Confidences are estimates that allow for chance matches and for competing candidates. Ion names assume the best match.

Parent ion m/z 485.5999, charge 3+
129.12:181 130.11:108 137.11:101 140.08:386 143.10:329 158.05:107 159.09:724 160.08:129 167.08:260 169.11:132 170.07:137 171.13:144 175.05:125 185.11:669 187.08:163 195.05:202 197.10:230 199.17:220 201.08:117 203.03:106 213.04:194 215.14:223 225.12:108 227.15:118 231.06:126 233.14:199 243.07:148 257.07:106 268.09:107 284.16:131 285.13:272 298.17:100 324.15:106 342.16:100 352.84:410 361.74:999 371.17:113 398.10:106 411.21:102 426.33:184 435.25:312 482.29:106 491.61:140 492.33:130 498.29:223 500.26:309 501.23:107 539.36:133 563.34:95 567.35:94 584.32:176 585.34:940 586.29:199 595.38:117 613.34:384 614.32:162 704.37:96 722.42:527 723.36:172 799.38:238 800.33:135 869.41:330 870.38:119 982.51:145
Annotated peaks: {"185.11": "y(1) +R(+10)", "298.17": "y(2) +L", "411.21": "y(3) +L", "498.29": "y(4) +S", "585.34": "y(5) +S", "722.42": "y(6) +H", "361.74": "y(6)^2+", "869.41": "y(7) +F", "435.25": "y(7)^2+", "982.51": "y(8) +L", "613.34": "y(10)^2+ +EI", "231.06": "b(2) +ET", "167.08": "y(1)-H2O", "567.35": "y(5)-H2O", "352.84": "y(6)-H2O^2+", "213.04": "b(2)-H2O", "342.16": "b(3)-H2O", "203.03": "a(2)", "723.36": "y(6) iso1"}
Best candidate: ETEILFHSSLLR(+10)
Confidence in the match: 99%
Other contenders: none
Calculated monoisotopic mass: 1453.7804 Da
Precursor mass error: -1.8 ppm
Explained intensity: 45%
Bond coverage: 9 of 11
Protein: Nucleolar protein 6 (NOL6, Q9H6R4)
Taxon: Homo sapiens

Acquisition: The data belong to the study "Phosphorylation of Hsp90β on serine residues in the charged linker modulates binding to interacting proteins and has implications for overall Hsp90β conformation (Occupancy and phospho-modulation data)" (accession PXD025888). This one is from Homo sapiens. The data come from Orbitrap Fusion. Expect fragment mass errors of up to 0.5 m/z.